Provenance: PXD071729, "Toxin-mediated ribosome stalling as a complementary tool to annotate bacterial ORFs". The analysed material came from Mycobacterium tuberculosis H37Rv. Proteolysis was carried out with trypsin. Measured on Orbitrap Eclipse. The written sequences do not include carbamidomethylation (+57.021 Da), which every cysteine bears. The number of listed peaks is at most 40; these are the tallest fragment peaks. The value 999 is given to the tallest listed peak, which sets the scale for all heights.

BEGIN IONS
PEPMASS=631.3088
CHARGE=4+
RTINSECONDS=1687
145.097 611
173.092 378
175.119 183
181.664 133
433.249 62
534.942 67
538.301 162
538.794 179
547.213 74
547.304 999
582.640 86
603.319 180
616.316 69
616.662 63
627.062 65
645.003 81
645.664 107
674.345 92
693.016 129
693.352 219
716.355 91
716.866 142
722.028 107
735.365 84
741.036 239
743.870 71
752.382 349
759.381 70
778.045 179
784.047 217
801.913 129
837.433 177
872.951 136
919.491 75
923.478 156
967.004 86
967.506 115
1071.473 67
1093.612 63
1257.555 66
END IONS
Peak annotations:
mz,ion
175.119,y1 +R
1093.612,y9
547.304,y9²⁺
716.866,y12²⁺ +SHD
752.382,y13²⁺ +A
801.913,y14²⁺ +V
534.942,y14³⁺
837.433,y15²⁺ +A
872.951,y16²⁺ +A
923.478,y17²⁺ +T
967.004,y18²⁺ +S
645.003,y18³⁺
693.016,y20³⁺ +GS
722.028,y21³⁺ +S
741.036,y22³⁺ +G
784.047,y23³⁺ +E
173.092,b2 +TA
538.301,y9-H2O²⁺
538.794,y9-NH3²⁺
743.870,y13-NH3²⁺
145.097,a2
627.062,precursor-NH3⁴⁺
693.352,y20³⁺ isotope
967.506,y18²⁺ isotope
Sequences that fit:
1. TAEGSGSSTAAVASHDPSHTRPSRR, 99%
Mods: none | Precursor mass error: +1.7 ppm | Matched intensity: 77% | Bond coverage: 13 of 24 | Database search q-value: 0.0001 | Stretches of unproven order: T1-A2, G6-S7, S14-D16, P17-R24